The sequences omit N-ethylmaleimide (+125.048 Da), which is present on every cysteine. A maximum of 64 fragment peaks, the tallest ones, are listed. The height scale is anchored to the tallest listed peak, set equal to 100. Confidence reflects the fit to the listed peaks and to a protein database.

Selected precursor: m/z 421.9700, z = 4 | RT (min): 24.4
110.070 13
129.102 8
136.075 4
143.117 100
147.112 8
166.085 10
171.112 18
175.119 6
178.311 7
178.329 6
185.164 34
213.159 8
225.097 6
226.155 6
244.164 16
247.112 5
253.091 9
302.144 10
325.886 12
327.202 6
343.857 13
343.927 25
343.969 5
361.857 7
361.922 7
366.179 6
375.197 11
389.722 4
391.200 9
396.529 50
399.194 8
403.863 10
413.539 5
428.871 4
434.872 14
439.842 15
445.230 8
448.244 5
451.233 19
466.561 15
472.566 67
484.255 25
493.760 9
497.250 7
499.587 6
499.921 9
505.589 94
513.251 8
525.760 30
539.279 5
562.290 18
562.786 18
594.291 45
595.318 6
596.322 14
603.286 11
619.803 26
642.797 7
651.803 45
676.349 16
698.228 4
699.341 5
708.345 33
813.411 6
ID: GLVLDHGPRHPDM[+15.9949]PK - almost certain, 99%
Modified residues: oxidation on M13 | Formula: C73H117N23O21S | Calculated monoisotopic mass: 1683.8515 Da | Backbone bonds with an ion: 10 of 14
Matched peaks:
y1	147.11
y2	244.16
y3	391.20
y5	603.29
y5++	302.14
y8++	497.25
y9++	525.76
y10++	594.29
y10+++	396.53
y11++	651.80
y11+++	434.87
y12++	708.35
y12+++	472.57
y13+++	505.59
b2	171.11
y1-H2O	129.10
y2-H2O	226.16
y3-CH4SO	327.20
y5-CH4SO	539.28
y9-CH4SO++	493.76
y11-CH4SO++	619.80
y11-H2O++	642.80
y12-CH4SO++	676.35
y12-H2O++	699.34
a2	143.12
parent+++	562.29
internal LV-CO	185.16
internal LV	213.16
internal DH-CO	225.10
internal DH	253.09
internal LDH	366.18
internal HGPR	448.24
immonium H	110.07

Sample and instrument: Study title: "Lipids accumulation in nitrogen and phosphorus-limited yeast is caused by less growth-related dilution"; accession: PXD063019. Species listed for the study: Yarrowia lipolytica and Rhodotorula toruloides. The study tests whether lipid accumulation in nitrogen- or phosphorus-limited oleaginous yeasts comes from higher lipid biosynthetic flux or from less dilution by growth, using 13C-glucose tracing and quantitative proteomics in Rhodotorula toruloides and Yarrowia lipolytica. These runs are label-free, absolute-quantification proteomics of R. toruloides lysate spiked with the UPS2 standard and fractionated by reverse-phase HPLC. Sample details: strain: IFO0880; material: cells; method: label-free data-dependent acquisition, Orbitrap Fusion Lumos. Protease used: trypsin. Fragmented using HCD.